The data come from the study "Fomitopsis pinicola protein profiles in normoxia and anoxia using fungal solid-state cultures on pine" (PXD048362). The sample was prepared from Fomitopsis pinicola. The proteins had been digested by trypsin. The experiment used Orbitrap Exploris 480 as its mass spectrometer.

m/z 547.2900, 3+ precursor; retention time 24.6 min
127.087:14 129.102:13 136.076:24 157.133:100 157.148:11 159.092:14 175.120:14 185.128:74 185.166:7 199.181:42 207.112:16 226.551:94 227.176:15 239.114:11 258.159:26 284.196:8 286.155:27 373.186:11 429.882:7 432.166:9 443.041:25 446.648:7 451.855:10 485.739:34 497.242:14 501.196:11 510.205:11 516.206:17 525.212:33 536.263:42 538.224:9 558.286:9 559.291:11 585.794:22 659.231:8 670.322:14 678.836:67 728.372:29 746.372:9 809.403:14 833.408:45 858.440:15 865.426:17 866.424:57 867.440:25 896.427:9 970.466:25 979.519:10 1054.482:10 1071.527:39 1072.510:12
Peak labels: 157.133 (a_2), 185.128 (b_2), 678.836 (y_11++), 833.408 (y_7), 536.263 (y_9++), 1071.527 (y_9), 485.739 (y_8++), 728.372 (y_12++), 286.155 (internal-VW), 258.159 (internal-VW-CO), 970.466 (y_8), 585.794 (y_10++), 175.120 (y_1), 670.322 (y_11-NH3++), 159.092 (imm. W), 239.114 (internal-TH), 1054.482 (y_9-NH3), 746.372 (y_6), 284.196 (b_3)
Proposed peptides: {"ALVWVTHSEEQGKR": "99%"}
From protein: ABC transporter domain-containing protein (FOMPIDRAFT_1026913, S8FY86)
Location: 205-218
Neutral mass: 1638.848 Da